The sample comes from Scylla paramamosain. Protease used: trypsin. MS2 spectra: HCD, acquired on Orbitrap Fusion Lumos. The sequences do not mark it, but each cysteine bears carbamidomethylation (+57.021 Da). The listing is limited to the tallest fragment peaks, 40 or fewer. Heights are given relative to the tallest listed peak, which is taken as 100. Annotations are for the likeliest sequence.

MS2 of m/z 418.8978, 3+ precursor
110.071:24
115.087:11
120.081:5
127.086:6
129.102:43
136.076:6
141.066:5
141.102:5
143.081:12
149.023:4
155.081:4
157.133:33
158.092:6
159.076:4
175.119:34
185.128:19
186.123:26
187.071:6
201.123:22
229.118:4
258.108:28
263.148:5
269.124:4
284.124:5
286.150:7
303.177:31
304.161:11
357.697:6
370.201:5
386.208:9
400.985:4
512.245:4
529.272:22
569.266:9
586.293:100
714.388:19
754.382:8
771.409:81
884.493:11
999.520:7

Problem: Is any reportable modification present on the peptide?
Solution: No, nothing to report.

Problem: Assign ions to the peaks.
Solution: 115.087 (int AA-CO), 127.086 (int GP-CO), 143.081 (int AA), 155.081 (int GP), 157.133 (a2), 158.092 (y1-NH3), 159.076 (int AD-CO), 175.119 (y1), 185.128 (b2), 186.123 (int GK), 187.071 (int AD), 201.123 (int DI-CO), 229.118 (int DI), 258.108 (int EQ), 284.124 (int GPE), 286.150 (y2-NH3), 303.177 (y2), 357.697 (y6 2+), 386.208 (y7 2+), 512.245 (y4-NH3), 529.272 (y4), 569.266 (y5-NH3), 586.293 (y5), 714.388 (y6), 754.382 (y7-NH3), 771.409 (y7), 884.493 (y8), 999.520 (y9)

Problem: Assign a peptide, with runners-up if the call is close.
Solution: LAADIGKGPEQR
Estimated confidence: 99%

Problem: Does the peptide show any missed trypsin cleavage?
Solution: 1 altogether: after K7.

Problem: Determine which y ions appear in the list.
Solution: y1, y2, y4, y5, y6, y7, y8 and y9.